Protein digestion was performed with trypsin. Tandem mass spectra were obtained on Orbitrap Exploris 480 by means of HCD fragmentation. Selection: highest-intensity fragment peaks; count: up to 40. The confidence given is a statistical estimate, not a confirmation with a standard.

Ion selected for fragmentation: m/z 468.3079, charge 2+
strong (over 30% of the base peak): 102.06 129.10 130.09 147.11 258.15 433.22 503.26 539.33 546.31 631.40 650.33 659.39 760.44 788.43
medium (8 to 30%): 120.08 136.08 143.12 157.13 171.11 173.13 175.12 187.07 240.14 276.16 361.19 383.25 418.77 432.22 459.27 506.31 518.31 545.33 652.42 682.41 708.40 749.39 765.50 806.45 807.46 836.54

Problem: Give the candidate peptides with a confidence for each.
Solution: VALIHAAIK, 99%

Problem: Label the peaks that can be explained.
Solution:
| m/z | ion |
|---|---|
| 129.10 | y1-18 |
| 130.09 | y1-17 |
| 143.12 | a2 |
| 147.11 | y1 |
| 171.11 | b2 |
| 383.25 | y7^2 |
| 418.77 | y8^2 |
| 539.33 | y5 |
| 652.42 | y6 |
| 765.50 | y7 |
| 836.54 | y8 |

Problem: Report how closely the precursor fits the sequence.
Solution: The m/z calculates to 468.3055, so the error is +5.2 ppm.

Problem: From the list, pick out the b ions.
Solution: b2.

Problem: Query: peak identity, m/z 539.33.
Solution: That peak, m/z 539.33, is y5: the last 5 residues (HAAIK), charge 1+.